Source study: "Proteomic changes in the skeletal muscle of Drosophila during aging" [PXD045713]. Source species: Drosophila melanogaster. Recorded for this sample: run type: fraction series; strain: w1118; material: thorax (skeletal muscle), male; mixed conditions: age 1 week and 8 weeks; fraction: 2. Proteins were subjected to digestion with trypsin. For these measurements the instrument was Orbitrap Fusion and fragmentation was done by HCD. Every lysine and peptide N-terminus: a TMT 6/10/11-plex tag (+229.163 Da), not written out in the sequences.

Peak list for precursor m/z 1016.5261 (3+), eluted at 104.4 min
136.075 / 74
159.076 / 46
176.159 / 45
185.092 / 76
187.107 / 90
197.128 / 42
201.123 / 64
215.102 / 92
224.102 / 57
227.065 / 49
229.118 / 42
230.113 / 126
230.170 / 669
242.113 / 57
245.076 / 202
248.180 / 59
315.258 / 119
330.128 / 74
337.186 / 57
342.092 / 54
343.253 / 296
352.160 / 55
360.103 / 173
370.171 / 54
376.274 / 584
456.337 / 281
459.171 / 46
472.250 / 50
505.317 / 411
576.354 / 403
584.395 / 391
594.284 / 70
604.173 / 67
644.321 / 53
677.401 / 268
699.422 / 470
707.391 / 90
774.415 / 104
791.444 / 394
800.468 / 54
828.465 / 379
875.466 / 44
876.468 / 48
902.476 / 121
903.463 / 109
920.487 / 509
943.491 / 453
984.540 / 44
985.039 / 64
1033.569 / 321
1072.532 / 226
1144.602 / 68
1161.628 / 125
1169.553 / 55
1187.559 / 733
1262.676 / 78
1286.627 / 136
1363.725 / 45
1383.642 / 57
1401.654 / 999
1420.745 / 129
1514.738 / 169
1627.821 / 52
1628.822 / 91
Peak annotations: [(159.08, "GT internal"), (187.11, "DV-CO internal"), (201.12, "DI-CO internal"), (215.10, "DV internal"), (227.07, "DE-H2O internal"), (229.12, "DI internal"), (230.11, "TQ internal"), (230.17, "whole tag"), (245.08, "DE internal"), (315.26, "a1"), (330.13, "DVD internal"), (342.09, "DED-H2O internal"), (343.25, "b1"), (360.10, "DED internal"), (376.27, "y1"), (456.34, "b2"), (459.17, "DEDV internal"), (505.32, "y2"), (576.35, "y3"), (584.40, "b3"), (677.40, "y4"), (699.42, "b4"), (774.42, "y5-NH3"), (791.44, "y5"), (800.47, "a5"), (828.47, "b5"), (902.48, "y6-H2O"), (903.46, "y6-NH3"), (920.49, "y6"), (943.49, "b6"), (1033.57, "y7"), (1072.53, "b7"), (1144.60, "y8-NH3"), (1161.63, "y8"), (1169.55, "b8-H2O"), (1187.56, "b8"), (1262.68, "y9"), (1286.63, "b9"), (1363.73, "y10"), (1383.64, "b10-H2O"), (1401.65, "b10"), (1420.75, "y11"), (1514.74, "b11"), (1627.82, "b12"), (1628.82, "b12 isotope")]
Putative peptide: ILQDEDEDVDILGTTQIENTAEK (99%)
Formula: C124[13C]8H217N29[15N]2O50
Calculated monoisotopic mass: 3046.5600 Da
Precursor mass error: -1.1 ppm
Share of listed intensity explained: 90%
Cleavages seen: 22 of 22
Organism: Drosophila melanogaster
Measured neutral mass: 3046.556 Da